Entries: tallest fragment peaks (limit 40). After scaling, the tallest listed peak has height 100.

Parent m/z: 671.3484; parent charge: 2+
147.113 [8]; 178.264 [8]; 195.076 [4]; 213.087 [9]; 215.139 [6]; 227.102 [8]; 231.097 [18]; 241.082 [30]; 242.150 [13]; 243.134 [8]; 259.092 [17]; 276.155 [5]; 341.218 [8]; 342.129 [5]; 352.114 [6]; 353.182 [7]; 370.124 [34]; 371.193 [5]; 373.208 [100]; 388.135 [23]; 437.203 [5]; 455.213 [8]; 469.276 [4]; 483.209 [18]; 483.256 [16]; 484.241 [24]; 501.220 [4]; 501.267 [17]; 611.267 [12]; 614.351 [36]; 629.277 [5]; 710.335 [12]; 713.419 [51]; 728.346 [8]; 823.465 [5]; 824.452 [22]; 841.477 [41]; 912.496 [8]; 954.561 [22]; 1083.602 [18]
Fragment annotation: [(147.11, "y1 +K"), (276.16, "y2 +E"), (373.21, "y3 +P"), (501.27, "y4 +Q"), (614.35, "y5 +I"), (713.42, "y6 +V"), (841.48, "y7 +Q"), (954.56, "y8 +L"), (1083.60, "y9 +E"), (259.09, "b2 +EE"), (388.14, "b3 +E"), (501.22, "b4 +L"), (629.28, "b5 +Q"), (728.35, "b6 +V"), (483.26, "y4-H2O"), (484.24, "y4-NH3"), (823.47, "y7-H2O"), (824.45, "y7-NH3"), (241.08, "b2-H2O"), (370.12, "b3-H2O"), (483.21, "b4-H2O"), (611.27, "b5-H2O"), (710.34, "b6-H2O"), (231.10, "a2"), (215.14, "internal-EL-CO"), (227.10, "internal-PE"), (242.15, "internal-LQ"), (243.13, "internal-EL"), (341.22, "internal-LQV"), (353.18, "internal-ELQ-H2O"), (371.19, "internal-ELQ"), (469.28, "internal-QVIQ")]
Match: EEELQVIQPEK [firm]
PTMs: none
Molecular formula: C58H96N14O22
Calculated mass: 1340.6824 Da
Mass error: -0.1 ppm
Explained intensity: 92%
Cleavages seen: 9 of 10
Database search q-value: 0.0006
Cleavage: one end was not made by the enzyme

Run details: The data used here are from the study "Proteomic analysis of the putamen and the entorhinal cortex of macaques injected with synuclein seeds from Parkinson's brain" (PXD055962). Conditions of this sample: organism: Papio (baboon). Proteins were proteolysed with trypsin. The spectra come from Orbitrap Fusion Lumos, and fragmentation was by HCD.